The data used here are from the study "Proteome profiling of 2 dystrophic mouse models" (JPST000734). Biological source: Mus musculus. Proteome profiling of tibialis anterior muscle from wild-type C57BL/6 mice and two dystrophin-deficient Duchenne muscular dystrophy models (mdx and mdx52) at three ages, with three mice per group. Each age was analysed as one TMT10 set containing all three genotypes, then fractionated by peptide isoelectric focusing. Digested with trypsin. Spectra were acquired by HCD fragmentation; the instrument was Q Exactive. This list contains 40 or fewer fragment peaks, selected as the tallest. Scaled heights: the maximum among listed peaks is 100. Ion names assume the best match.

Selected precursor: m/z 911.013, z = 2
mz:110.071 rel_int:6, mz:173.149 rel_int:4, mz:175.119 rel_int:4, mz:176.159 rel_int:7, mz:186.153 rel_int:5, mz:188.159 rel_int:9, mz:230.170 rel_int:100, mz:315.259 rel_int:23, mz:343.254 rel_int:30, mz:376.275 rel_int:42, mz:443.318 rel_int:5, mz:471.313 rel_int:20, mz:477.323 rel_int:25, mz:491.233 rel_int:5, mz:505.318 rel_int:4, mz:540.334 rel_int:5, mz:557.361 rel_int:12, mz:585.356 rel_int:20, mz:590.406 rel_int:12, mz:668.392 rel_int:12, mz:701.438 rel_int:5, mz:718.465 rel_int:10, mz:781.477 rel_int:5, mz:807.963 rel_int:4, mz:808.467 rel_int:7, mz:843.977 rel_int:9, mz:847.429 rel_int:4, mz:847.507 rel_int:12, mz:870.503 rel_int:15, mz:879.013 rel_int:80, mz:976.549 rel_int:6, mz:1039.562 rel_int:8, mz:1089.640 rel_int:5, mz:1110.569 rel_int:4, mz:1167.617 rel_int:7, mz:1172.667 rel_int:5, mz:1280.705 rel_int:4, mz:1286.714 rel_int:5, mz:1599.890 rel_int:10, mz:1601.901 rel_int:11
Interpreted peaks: y1 +K[+229.1629] 376.275, y2 +T 477.323, y3 +L 590.406, y4 +Q 718.465, y5 +E 847.507, y6 +E 976.549, y7 +L 1089.640, b1 +[+229.1629]-L 343.254, b2 +Q 471.313, b3 +N 585.356, y4-NH3 701.438, y8-CH4SO 1172.667, y9-CH4SO 1286.714, b4-CH4SO 668.392, b5-CH4SO 781.477, b7-CH4SO 1039.562, b8-CH4SO 1167.617, b9-CH4SO 1280.705, a1 315.259, a2 443.318, a3 557.361, precursor-CH4SO 2+ 879.013, cleaved tag 230.170
Peptide call: [+229.1629]-LQNM[+15.9949]LEEQLTK[+229.1629]
Confidence in the match: almost certain
Alternative assignments: none in contention
Chemical formula: C73[13C]8H139N17[15N]2O25S
Calculated monoisotopic mass: 1820.0119 Da
Matched intensity: 80%
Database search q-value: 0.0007
Source protein: GRIP1-associated protein 1 (Gripap1, Q8VD04)
Position in protein: 760-770
Organism: Mus musculus
Observed mass: 1820.011 Da